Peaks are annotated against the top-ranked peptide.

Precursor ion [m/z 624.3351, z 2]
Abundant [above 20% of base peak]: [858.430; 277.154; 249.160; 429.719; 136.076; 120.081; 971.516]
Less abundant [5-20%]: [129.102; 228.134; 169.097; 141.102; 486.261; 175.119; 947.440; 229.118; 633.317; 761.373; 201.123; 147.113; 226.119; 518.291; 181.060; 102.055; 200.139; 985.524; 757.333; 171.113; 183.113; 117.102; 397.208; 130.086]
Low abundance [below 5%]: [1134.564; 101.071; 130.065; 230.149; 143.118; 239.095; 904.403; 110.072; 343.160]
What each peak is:
m/z 175.119: y1+ +R
m/z 518.291: y4+ +ELT
m/z 633.317: y5+ +D
m/z 761.373: y6+ +Q
m/z 858.430: y7+ +P
m/z 429.719: y7++
m/z 971.516: y8+ +L
m/z 486.261: y8++
m/z 1134.564: y9+ +Y
m/z 277.154: b2+ +IY
m/z 249.160: a2+
m/z 226.119: internal-PQ
m/z 101.071: Imm-Q
m/z 102.055: Imm-E
m/z 136.076: Imm-Y
ID: IYLPQDELTR (99%)
PTMs: none; Molecular formula: C56H90N14O18; Theoretical neutral mass: 1246.6558 Da; Error: -0.1 ppm; Intensity explained: 67%; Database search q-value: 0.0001; Species: Marchantia polymorpha; Order not shown by the fragments: E7-T9

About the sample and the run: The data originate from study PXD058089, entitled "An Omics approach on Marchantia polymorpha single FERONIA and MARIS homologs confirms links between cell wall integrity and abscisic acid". The sample analysed here came from Marchantia polymorpha. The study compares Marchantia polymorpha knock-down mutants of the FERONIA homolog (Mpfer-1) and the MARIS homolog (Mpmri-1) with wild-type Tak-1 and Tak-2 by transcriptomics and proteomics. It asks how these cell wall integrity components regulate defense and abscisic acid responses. Conditions of this sample: run type: fraction series; material: thallus with rhizoids; pooled conditions: Tak-1, Tak-2, Mpfer-1, Mpmri-1; extract: strong cation exchange fractionation; fraction: SCX fraction 7. Protease used: trypsin. MS instrument: Q Exactive Plus | fragmentation: HCD.